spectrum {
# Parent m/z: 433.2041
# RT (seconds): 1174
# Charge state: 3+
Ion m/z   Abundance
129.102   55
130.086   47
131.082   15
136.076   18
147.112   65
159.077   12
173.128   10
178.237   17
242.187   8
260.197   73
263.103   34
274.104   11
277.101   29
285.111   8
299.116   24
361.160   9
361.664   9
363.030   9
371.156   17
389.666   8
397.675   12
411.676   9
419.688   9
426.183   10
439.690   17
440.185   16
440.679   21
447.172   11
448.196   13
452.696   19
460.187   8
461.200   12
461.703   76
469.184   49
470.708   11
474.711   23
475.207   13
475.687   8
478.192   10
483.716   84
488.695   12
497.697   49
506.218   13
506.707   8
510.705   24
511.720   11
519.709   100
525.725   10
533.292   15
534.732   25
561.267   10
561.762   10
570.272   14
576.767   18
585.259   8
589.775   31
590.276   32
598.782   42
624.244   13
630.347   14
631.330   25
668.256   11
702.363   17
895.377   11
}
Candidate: TGSIAEAPTGDLK, carrying a calcium ion in place of two protons (+37.947 Da) at an undetermined site
ID confidence: highly likely, 90%
Measured neutral mass: 1296.590 Da
Peak identities:
y1-H2O: 129.10
y1-NH3: 130.09
a2: 131.08
y1: 147.11
b2: 159.08
y2-H2O: 242.19
y2: 260.20
internal-TGD: 274.10
internal-PTGD: 371.16
y8-NH3²⁺: 426.18
y9-H2O²⁺: 461.20
y9-NH3²⁺: 461.70
y5: 533.29
y11-H2O²⁺: 561.27
y11-NH3²⁺: 561.76
y11²⁺: 570.27
y12-H2O²⁺: 589.78
y12-H2O²⁺ isotope: 590.28
y12²⁺: 598.78
y6: 630.35
b7: 668.26

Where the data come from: Derived from Pyropia haitanensis. Sample conditions: material: thalli; treatment: desiccation to 5% relative water content. The protease here was trypsin. Instrument: Orbitrap Fusion Lumos (fragmentation by HCD).